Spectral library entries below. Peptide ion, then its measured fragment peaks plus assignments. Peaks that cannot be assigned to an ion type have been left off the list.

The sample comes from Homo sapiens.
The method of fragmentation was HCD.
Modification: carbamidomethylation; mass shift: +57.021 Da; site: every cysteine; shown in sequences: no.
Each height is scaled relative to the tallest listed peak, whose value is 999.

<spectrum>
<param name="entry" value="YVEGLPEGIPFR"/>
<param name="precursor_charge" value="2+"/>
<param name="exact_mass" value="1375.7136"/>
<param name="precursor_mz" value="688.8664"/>
<mass_to_charge>120.081 136.075 175.119 187.071 201.123 229.117 235.144 263.138 284.124 286.140 300.155 402.213 408.225 419.239 449.202 589.345 815.439 985.544 1114.586</mass_to_charge>
<abundance>243 895 117 99 72 67 685 256 77 89 108 114 83 178 86 197 999 197 317</abundance>
<assignment>"F immonium" "Y immonium" "y1" "internal EG" "internal VE-28" "internal VE" "a2" "b2" "internal PEG" "internal VEG" "internal EGL" "y3-17" "y7^2" "y3" "b4" "y5" "y7" "y9" "y10"</assignment>
</spectrum>
Est. probability: 0.99

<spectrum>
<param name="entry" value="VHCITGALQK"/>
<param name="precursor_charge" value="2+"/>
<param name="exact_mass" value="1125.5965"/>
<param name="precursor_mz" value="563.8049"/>
<mass_to_charge>101.071 110.071 129.102 130.086 147.113 209.139 237.134 242.149 257.160 258.144 275.171 298.096 343.197 388.256 397.165 514.271 516.313 617.363 730.447 739.355 890.475</mass_to_charge>
<abundance>195 735 588 215 325 274 999 98 132 261 133 116 75 113 248 354 128 194 162 177 459</abundance>
<assignment>"Q immonium" "H immonium" "y1-18" "y1-17" "y1" "a2" "b2" "internal LQ" "y2-18" "y2-17" "y2" "internal HC" "internal ITGA" "y3" "b3" "y9^2" "y5" "y6" "y7" "b7" "y8"</assignment>
</spectrum>
Est. probability: 0.99